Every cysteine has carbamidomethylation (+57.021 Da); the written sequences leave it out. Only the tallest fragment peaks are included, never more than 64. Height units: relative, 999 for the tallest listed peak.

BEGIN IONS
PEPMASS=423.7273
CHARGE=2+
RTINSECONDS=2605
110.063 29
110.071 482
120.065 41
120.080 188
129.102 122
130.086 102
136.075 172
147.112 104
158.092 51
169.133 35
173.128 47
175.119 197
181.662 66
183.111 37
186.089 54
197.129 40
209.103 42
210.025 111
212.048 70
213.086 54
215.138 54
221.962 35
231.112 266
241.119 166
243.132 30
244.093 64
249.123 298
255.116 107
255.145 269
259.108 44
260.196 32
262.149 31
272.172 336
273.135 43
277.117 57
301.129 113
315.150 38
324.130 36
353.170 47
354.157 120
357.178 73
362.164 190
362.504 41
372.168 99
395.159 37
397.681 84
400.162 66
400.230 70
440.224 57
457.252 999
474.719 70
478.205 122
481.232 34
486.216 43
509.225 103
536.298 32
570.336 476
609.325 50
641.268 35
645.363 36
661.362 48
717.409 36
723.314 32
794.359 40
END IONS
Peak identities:
y1	175.119
y2	272.172
y3	400.230
y4	457.252
y5	570.336
y6	717.409
b2	277.117
y1-NH3	158.092
y2-NH3	255.145
y4-NH3	440.224
b2-H2O	259.108
a2	249.123
GQ internal	186.089
imm F	120.080
Ranked matches: {"EFIGQPR": "99%"}
Calculated monoisotopic mass: 845.4396 Da; Bond coverage: 6 of 6; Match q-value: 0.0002; Source protein: Holliday junction branch migration complex subunit RuvB (ruvB, P9WGW1); Location: 31-37; Taxon: Mycobacterium tuberculosis; Precursor neutral mass: 845.440 Da
Another precursor seems to contribute: HYAHVDAPGHADYIK, 4+, precursor 424.21. Ions: y1 147.112, y2 260.196, b2 301.129, b3 372.168, b4 509.225, y5 609.325, b7 794.359

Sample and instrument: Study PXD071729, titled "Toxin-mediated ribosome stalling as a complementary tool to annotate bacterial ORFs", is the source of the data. Biological source: Mycobacterium tuberculosis H37Rv. Peptides were produced with trypsin as the protease. Spectra from Orbitrap Eclipse.